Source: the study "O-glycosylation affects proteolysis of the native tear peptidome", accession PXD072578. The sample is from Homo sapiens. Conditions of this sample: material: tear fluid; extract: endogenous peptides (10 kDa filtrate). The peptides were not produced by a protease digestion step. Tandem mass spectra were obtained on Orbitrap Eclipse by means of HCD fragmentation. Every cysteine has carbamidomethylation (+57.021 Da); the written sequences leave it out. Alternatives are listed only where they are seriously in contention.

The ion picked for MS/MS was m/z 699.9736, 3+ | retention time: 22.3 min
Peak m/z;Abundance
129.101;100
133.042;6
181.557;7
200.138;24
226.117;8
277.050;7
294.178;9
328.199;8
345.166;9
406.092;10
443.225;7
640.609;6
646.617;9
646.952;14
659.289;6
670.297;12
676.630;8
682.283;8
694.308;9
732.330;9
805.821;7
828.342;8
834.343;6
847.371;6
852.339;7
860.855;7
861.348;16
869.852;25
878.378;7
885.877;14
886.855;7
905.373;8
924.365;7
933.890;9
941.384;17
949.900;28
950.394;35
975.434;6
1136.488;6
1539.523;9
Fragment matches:
ion	m/z
immonium C(cam)	133.042
b2+	200.138
b3+	328.199
b4+	443.225
b11-NH3++	659.289
parent-NH3+++	694.308
b12++	732.330
y14++	828.342
b14-H2O++	860.855
b14-NH3++	861.348
b14++	869.852
y15++	885.877
y8+	924.365
b15++	933.890
y16-NH3++	941.384
y16++	949.900
y16++ 13C	950.394
Best match: AKQDSCRSQLCECDKAAA
Match confidence: 0.90
Mods: only the fixed ones
Formula: C80H136N28O32S3
Precursor mass error: -2.3 ppm
Intensity explained: 46%
Cleavages seen: 7 of 17
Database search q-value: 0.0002
Source protein: Phospholipase A2, membrane associated (PLA2G2A, P14555)
Protein positions: 98-115
Species: Homo sapiens
Precursor neutral mass: 2096.899 Da